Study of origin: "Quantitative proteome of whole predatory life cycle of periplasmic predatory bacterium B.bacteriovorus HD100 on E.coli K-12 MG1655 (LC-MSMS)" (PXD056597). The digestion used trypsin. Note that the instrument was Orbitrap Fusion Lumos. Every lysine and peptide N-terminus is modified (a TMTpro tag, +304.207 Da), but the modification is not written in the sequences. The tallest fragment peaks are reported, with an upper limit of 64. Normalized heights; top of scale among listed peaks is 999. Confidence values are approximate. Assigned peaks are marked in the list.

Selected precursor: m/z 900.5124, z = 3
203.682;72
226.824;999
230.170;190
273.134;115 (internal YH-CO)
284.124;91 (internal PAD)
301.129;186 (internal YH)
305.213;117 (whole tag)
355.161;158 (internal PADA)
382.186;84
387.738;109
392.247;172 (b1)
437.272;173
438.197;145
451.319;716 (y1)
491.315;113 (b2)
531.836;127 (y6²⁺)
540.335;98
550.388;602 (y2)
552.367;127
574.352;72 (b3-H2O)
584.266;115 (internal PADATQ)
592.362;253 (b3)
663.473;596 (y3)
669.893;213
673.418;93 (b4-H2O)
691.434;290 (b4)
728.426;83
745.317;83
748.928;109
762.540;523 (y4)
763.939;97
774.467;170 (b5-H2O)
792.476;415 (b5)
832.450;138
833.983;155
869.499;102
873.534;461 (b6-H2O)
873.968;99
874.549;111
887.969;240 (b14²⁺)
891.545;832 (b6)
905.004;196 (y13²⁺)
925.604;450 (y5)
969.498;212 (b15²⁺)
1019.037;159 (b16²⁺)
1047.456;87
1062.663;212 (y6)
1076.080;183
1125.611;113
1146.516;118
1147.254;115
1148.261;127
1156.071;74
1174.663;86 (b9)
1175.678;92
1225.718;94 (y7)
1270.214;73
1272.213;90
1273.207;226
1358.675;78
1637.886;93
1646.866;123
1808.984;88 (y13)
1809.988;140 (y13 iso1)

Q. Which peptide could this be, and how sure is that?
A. SVTVTVPADATQYHYVIVK (prob. 0.99)